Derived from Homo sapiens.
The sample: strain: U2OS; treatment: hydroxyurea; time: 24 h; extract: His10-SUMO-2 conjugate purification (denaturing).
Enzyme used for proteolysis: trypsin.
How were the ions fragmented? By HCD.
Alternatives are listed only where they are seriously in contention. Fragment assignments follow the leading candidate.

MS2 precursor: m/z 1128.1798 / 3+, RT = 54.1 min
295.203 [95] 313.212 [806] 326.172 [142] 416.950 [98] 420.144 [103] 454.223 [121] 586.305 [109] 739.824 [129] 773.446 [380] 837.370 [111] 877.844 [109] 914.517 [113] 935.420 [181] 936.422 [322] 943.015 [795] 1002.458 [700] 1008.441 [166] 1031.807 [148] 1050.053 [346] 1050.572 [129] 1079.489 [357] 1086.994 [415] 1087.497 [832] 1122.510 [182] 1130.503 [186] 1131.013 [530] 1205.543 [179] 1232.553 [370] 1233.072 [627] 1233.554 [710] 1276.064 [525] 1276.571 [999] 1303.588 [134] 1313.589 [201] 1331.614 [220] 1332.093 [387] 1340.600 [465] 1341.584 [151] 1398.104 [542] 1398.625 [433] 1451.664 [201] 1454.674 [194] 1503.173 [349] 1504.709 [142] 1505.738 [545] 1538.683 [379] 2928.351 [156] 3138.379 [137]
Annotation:
ion	m/z
y(7)	837.370
y(9)	1079.489
y(11)	1313.589
y(19) 2+	1086.994
y(20) 2+	1130.503
y(22) 2+	1232.553
y(23) 2+	1276.064
y(16)-H2O 2+	936.422
b(29)-NH3 2+	1503.173
precursor-NH3 3+	1122.510
y(19) 2+ 13C	1087.497
y(23) 2+ 13C	1276.571
Plausible peptides:
1. FGSSPLDQSGFSPSVQSHSHSFNQSSSSQWR: 0.60
Measured neutral mass: 3381.518 Da